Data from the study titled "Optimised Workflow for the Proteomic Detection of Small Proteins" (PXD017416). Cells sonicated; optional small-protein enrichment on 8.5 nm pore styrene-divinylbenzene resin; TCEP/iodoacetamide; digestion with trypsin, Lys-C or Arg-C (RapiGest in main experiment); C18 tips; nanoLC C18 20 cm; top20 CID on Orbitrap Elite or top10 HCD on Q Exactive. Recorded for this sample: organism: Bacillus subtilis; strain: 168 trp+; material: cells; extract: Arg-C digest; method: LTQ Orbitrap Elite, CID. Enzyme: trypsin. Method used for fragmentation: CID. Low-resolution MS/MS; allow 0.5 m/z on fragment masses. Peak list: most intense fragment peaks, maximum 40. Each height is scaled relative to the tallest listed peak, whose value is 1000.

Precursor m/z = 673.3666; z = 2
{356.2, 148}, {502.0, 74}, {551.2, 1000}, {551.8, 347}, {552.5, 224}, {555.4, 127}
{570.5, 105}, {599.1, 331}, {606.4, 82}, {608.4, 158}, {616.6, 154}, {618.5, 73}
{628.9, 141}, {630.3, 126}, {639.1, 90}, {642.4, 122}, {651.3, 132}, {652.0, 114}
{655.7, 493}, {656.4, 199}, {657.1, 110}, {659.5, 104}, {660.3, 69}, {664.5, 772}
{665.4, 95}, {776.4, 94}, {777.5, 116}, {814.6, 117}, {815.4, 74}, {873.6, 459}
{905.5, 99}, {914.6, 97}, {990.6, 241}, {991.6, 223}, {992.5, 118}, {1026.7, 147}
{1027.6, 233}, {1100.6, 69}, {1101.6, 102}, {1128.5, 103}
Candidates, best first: no reliable match